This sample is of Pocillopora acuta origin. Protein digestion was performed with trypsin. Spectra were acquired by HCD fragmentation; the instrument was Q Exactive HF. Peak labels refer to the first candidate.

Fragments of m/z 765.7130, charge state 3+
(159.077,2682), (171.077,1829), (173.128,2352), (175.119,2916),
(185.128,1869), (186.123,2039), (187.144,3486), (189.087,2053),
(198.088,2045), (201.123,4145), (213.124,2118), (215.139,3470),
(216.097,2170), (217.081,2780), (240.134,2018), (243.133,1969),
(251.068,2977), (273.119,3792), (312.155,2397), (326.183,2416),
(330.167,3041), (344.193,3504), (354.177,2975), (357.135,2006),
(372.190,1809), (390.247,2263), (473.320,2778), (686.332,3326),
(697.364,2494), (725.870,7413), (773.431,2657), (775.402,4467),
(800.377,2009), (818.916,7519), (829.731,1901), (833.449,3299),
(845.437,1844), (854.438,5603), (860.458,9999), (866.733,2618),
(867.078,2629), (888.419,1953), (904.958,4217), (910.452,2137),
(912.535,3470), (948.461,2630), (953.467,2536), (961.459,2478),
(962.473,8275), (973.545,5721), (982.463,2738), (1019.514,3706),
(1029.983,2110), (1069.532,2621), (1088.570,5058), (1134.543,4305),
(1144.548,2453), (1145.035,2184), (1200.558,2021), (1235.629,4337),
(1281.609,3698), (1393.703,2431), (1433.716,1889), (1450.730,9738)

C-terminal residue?
Residue: lysine (K).

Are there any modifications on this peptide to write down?
Nope.

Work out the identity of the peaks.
[(860.458, "y8"), (1450.730, "y14"), (962.473, "y19^2"), (818.916, "y16^2"), (725.870, "y14^2"), (973.545, "y9"), (854.438, "y17^2"), (1088.570, "y10"), (775.402, "y15^2"), (1235.629, "y11"), (904.958, "y18^2"), (201.123, "int IS"), (273.119, "b4"), (344.193, "a5"), (354.177, "b5-H2O"), (217.081, "int DT"), (473.320, "y4"), (159.077, "b2"), (773.431, "y7"), (953.467, "y19-H2O^2"), (697.364, "y13^2"), (1393.703, "y13"), (173.128, "int IS-CO"), (216.097, "b3"), (189.087, "int DT-CO"), (198.088, "b3-H2O"), (186.123, "y2-H2O"), (1433.716, "y14-NH3"), (845.437, "y17-H2O^2"), (372.190, "b5")]

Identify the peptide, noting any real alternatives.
{"GTGGVDTASVGGTFDISNADRLGK": "near certain, 99%"}

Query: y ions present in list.
y4, y7, y8, y9, y10, y11, y13, y14, y15, y16, y17, y18 and y19.